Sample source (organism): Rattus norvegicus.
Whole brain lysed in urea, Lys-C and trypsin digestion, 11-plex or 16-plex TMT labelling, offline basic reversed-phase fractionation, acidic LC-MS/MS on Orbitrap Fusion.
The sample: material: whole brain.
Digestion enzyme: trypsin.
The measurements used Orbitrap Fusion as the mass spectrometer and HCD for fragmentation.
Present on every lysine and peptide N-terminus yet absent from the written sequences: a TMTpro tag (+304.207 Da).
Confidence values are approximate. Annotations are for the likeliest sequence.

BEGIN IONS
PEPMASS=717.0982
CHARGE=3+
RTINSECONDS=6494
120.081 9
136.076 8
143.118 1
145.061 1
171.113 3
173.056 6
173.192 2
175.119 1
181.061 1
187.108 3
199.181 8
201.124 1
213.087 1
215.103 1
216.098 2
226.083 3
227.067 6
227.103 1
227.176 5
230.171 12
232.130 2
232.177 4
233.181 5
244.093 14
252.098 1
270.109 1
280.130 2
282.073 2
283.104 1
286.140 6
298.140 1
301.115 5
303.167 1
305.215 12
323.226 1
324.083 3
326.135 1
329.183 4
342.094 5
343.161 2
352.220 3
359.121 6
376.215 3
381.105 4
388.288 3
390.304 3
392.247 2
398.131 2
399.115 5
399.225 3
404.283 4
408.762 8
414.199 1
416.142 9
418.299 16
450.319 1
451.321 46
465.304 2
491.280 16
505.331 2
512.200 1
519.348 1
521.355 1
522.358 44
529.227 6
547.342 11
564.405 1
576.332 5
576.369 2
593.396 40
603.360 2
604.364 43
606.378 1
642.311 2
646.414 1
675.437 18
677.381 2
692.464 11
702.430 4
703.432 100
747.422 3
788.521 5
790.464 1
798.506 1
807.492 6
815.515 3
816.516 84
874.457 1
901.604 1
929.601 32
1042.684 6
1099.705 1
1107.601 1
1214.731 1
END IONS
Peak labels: 451.321: y1+ | 522.358: y2+ | 593.396: y3+ | 692.464: y4+ | 807.492: y5+ | 1107.601: y8+ | 418.299: b1+ | 547.342: b2+ | 604.364: b3+ | 703.432: b4+ | 816.516: b5+ | 929.601: b6+ | 1042.684: b7+ | 1099.705: b8+ | 1214.731: b9+ | 505.331: y2-NH3+ | 675.437: y4-NH3+ | 790.464: y5-NH3+ | 798.506: b5-H2O+ | 390.304: a1+ | 519.348: a2+ | 576.369: a3+ | 788.521: a5+ | 901.604: a6+ | 143.118: internal LG-CO | 145.061: internal GD-CO | 171.113: internal LG | 173.056: internal GD | 187.108: internal DV-CO | 199.181: internal IL-CO | 215.103: internal DV | 216.098: internal DQ-CO | 227.176: internal IL | 244.093: internal DQ | 286.140: internal EGV | 301.115: internal GDQ | 343.161: internal QDV | 359.121: internal DQD | 399.225: internal EGVI | 414.199: internal LGDQ | 416.142: internal GDQD | 305.215: whole tag
Shortlist:
- LEGVILLGDQDVAAK (99%)
Modified residues: only the fixed ones; Chemical formula: C84[13C]14H167N19[15N]4O29; Calculated mass: 2148.2651 Da; Precursor error: +3.6 ppm; Bond coverage: 14 of 14; Protein's organism: Rattus norvegicus; Observed mass: 2148.273 Da; Order taken from the database: none